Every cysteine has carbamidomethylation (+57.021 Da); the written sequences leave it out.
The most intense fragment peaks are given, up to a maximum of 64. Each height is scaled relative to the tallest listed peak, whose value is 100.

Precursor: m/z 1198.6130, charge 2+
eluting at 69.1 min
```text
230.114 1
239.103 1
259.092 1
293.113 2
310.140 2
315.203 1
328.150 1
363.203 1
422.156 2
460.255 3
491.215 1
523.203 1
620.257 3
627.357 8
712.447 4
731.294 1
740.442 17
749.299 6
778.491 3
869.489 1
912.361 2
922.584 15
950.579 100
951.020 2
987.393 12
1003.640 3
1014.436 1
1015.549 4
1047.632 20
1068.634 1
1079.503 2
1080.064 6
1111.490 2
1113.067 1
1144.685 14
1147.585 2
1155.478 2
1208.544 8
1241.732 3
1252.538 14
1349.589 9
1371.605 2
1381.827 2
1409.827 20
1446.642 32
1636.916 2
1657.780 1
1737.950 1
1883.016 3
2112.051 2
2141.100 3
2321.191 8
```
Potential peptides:
  TAGIQRIPLPPPPAPETYEEYG [probable, 90%]
Mods: none; Elemental formula: C110H166N26O34; Theoretical neutral mass: 2395.2060 Da; Precursor error: +2.3 ppm; Bond coverage: 10 of 21; Protein's organism: Homo sapiens; Observed mass: 2395.211 Da; Order not shown by the fragments: T1-G3, I4-R6, P8-L9, P13-A14, P15-E20
Fragment assignments: b3 (230.114), y2 (239.103), EE internal (259.092), YE internal (293.113), PET-H2O internal (310.140), PET internal (328.150), PPPA internal (363.203), YEE internal (422.156), PPPPA internal (460.255), PETY internal (491.215), ETYE internal (523.203), PETYE internal (620.257), b6 (627.357), a7 (712.447), b7 (740.442), PETYEE internal (749.299), a9 (922.584), b9 (950.579), y8 (987.393), b10 (1047.632), b11 (1144.685), y10 (1155.478), b12 (1241.732), y11 (1252.538), y12 (1349.589), a14 (1381.827), b14 (1409.827), y13 (1446.642), b18-NH3 (1883.016), b20-NH3 (2141.100), b21 (2321.191)

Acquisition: In terms of species, the sample is from Homo sapiens. Recorded for this sample: strain: Fibro-iPSC; material: cells; treatment: untreated; extract: MHC class I immunoprecipitation (W6/32). Keep in mind that nobody digested this sample with a protease before measuring it. The measurements were made on Q Exactive HF.